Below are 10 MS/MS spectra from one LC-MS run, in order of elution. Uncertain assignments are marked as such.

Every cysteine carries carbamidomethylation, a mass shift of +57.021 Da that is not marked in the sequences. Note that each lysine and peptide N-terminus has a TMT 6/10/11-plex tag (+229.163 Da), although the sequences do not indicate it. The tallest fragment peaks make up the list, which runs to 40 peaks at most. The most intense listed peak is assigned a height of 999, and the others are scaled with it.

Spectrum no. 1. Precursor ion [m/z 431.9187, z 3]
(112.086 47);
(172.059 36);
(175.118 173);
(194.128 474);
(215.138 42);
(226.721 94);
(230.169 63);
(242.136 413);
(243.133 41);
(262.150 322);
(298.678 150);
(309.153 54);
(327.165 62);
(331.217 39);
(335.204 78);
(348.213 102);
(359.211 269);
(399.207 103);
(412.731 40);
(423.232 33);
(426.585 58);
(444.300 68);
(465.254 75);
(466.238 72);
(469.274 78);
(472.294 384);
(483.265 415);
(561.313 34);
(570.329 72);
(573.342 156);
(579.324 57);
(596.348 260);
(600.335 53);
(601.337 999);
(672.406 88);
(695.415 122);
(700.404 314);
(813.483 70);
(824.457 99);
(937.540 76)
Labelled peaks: no assignments
Match: no reliable match

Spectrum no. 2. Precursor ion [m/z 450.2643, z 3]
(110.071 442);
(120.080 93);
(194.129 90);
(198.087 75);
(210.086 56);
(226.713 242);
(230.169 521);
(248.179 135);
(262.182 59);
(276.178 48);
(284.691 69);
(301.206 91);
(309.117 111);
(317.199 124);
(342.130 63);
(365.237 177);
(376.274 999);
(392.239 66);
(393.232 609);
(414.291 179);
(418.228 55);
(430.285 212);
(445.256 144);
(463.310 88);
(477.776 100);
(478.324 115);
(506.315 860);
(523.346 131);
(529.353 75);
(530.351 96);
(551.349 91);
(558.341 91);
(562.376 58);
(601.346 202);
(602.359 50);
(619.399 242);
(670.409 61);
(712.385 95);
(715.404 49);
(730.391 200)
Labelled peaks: no assignments
Match: unidentified

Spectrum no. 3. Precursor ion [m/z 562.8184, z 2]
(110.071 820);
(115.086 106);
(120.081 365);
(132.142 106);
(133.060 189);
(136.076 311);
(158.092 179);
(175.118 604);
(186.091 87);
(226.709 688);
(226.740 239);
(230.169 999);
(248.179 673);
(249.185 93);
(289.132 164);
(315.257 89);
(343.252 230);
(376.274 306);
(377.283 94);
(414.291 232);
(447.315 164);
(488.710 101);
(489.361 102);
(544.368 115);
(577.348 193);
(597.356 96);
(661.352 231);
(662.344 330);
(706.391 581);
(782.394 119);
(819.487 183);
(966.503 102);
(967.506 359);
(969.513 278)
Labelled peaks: 175.118 y1, 782.394 y6, 343.252 b1, 414.291 b2, 577.348 b3, 706.391 b4, 819.487 b5, 158.092 y1-NH3, 289.132 y2-NH3, 315.257 a1, 136.076 imm(Y), 230.169 cleaved tag
Match: LAYEIMR (90%)
Chemical formula: C48[13C]4H86N11[15N]O13S
Calculated mass: 1123.6263 Da
Backbone bonds with an ion: 6 of 6
Stretches of unproven order: none

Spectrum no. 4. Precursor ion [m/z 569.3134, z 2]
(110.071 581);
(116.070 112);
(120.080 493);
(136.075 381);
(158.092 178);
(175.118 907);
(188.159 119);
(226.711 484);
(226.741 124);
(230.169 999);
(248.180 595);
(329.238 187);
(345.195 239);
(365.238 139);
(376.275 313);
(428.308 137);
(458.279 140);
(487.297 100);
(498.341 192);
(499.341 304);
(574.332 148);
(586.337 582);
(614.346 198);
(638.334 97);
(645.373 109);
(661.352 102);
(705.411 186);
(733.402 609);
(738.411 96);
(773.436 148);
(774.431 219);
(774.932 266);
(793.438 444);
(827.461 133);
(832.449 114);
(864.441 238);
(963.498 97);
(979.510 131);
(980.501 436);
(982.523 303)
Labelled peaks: 175.118 y1, 793.438 y6, 345.195 b1, 458.279 b2, 586.337 b3, 733.402 b4, 864.441 b5, 158.092 y1-NH3, 705.411 a4, 120.080 imm(F), 230.169 cleaved tag
Match: DLQFMVR (95%)
Chemical formula: C48[13C]4H85N12[15N]O13S
Calculated mass: 1136.6215 Da
Backbone bonds with an ion: 6 of 6
Stretches of unproven order: none

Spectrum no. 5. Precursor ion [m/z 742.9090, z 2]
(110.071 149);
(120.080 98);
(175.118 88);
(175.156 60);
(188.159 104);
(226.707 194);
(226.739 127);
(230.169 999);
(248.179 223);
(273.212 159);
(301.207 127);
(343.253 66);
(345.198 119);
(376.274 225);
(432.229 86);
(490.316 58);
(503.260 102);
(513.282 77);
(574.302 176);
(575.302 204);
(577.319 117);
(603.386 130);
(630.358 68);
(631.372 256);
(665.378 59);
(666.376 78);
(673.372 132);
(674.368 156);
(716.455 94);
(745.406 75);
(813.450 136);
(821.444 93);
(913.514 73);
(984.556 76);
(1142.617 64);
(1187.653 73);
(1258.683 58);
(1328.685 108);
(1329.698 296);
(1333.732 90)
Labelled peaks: no assignments
Match: unidentified

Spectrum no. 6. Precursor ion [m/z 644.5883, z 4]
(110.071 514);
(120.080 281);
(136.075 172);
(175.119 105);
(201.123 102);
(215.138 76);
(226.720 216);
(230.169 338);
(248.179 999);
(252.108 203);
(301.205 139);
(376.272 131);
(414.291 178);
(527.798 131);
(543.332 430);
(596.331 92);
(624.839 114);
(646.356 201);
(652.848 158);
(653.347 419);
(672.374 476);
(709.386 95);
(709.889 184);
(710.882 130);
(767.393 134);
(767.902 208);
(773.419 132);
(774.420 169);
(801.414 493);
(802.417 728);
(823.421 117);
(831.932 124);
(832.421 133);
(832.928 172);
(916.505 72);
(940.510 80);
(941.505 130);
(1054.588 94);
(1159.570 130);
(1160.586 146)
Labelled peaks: no assignments
Match: unidentified

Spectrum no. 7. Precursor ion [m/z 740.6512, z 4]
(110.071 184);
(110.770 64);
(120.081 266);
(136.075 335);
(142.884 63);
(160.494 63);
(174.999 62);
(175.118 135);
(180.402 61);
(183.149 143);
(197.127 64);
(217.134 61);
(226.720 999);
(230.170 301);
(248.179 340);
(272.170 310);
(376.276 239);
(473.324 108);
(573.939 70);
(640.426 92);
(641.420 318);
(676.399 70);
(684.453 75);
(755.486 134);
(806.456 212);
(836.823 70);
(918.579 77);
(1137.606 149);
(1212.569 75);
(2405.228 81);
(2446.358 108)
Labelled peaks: no assignments
Match: not identified

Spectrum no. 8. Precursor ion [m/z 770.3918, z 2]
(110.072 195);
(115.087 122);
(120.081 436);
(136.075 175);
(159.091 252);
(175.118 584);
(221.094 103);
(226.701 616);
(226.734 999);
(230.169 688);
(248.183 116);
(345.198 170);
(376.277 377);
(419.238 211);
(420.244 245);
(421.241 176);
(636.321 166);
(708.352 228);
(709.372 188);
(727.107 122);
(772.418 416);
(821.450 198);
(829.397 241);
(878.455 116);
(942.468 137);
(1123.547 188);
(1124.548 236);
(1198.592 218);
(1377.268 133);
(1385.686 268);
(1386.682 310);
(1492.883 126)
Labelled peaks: no assignments
Match: not identified

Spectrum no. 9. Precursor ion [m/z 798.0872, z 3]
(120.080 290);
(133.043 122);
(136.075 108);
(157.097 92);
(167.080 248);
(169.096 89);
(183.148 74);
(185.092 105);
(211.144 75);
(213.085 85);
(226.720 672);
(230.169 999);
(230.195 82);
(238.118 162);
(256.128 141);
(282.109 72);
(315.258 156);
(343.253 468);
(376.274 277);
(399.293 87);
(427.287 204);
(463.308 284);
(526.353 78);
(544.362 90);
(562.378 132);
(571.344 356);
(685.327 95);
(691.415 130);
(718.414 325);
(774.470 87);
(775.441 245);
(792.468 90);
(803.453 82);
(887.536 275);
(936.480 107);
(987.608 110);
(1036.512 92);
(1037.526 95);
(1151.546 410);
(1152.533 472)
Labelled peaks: no assignments
Match: no peptide assigned

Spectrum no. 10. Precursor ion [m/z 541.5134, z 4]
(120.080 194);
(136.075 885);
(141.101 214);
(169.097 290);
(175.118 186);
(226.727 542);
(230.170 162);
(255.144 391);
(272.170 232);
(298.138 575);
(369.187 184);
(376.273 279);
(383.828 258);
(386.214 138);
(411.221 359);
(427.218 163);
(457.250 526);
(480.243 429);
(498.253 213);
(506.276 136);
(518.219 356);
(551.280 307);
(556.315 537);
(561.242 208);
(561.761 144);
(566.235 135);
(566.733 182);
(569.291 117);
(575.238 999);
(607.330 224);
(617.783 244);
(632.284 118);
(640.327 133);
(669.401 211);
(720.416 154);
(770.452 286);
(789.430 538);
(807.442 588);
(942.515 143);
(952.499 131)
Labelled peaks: no assignments
Match: not identified

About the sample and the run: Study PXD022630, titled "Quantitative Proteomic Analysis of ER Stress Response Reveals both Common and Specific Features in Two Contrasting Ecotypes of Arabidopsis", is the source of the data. Sampled organism(s): Arabidopsis thaliana. Sample conditions: material: whole seedlings. Proteolysis: trypsin. Note that the data were acquired on Q Exactive with HCD fragmentation.